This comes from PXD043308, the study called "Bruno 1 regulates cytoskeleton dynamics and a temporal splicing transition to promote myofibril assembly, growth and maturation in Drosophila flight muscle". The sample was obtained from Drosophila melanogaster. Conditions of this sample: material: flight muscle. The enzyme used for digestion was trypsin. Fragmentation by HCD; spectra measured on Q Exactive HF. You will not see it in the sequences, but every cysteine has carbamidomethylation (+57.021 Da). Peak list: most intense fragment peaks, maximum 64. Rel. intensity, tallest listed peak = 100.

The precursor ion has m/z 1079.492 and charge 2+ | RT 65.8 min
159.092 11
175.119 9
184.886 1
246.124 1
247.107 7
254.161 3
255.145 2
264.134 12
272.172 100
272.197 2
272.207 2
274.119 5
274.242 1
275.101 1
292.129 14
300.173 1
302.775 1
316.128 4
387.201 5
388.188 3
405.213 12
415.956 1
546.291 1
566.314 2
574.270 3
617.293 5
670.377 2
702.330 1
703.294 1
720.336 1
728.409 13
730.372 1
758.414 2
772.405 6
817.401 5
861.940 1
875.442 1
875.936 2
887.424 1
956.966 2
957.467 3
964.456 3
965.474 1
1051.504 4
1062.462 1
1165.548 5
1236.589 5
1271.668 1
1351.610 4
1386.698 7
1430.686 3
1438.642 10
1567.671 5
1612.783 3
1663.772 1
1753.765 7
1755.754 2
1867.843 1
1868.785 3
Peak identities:
  159.09 imm. W
  175.12 y1
  254.16 y2-H2O
  255.15 y2-NH3
  264.13 a2
  272.17 y2
  274.12 b2-H2O
  275.10 b2-NH3
  292.13 b2
  300.17 int. IW
  316.13 int. WE
  387.20 y3
  388.19 b3-NH3
  405.21 b3
  574.27 b4-NH3
  617.29 y5
  702.33 b5-H2O
  720.34 b5
  730.37 y6
  817.40 y7
  1051.50 y9
  1165.55 y10
  1236.59 y11
  1351.61 y12
  1438.64 y13
  1753.77 y15
  1868.79 b16-H2O
Match: QYIWESDANSFSITEDPR (high, 99%)
PTMs: none; Molecular formula: C95H136N24O34; Calculated mass: 2156.9651 Da; Matched intensity: 75%; Bonds covered: 13 of 17; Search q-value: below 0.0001; Order not fixed by the main ion series: Q1-Y2, W4-E5, S10-F11, T14-E15